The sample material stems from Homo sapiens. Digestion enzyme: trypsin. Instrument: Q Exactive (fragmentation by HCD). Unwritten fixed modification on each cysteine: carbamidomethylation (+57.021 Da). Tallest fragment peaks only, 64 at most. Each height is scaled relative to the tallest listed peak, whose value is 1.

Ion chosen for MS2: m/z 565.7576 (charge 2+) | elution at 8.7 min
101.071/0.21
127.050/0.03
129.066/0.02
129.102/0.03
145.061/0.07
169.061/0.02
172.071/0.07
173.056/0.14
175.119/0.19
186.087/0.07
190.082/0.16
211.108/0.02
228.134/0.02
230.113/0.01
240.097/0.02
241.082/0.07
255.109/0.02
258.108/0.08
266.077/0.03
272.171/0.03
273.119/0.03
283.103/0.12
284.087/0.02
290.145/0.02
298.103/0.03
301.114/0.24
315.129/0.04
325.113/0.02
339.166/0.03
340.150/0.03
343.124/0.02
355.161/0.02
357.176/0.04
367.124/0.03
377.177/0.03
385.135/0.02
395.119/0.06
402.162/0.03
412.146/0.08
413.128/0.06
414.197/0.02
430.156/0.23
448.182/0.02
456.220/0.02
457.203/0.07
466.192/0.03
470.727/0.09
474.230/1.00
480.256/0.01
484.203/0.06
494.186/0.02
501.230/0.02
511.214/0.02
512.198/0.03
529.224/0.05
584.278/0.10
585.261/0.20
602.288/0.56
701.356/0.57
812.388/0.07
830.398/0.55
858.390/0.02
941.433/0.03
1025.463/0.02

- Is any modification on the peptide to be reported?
  Nope.

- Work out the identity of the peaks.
    101.071 Imm-Q
  145.061 a2
  173.056 b2
  175.119 y1
  186.087 int GQ
  228.134 int VQ
  230.113 int QE-CO
  240.097 int QE-H2O
  258.108 int QE
  273.119 a3
  283.103 b3-H2O
  284.087 b3-NH3
  290.145 y2
  301.114 b3
  315.129 int GQE
  339.166 int QEV-H2O
  357.176 int QEV
  377.177 y3
  402.162 a4
  412.146 b4-H2O
  413.128 b4-NH3
  414.197 int GQEV
  430.156 b4
  456.220 y4-H2O
  457.203 y4-NH3
  470.727 y8-H2O 2+
  474.230 y4
  501.230 a5
  511.214 b5-H2O
  512.198 b5-NH3
  529.224 b5
  584.278 y5-H2O
  585.261 y5-NH3
  602.288 y5
  701.356 y6
  812.388 y7-H2O
  830.398 y7
  941.433 y8-NH3

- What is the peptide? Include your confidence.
    DGQEVQPSDR, 0.99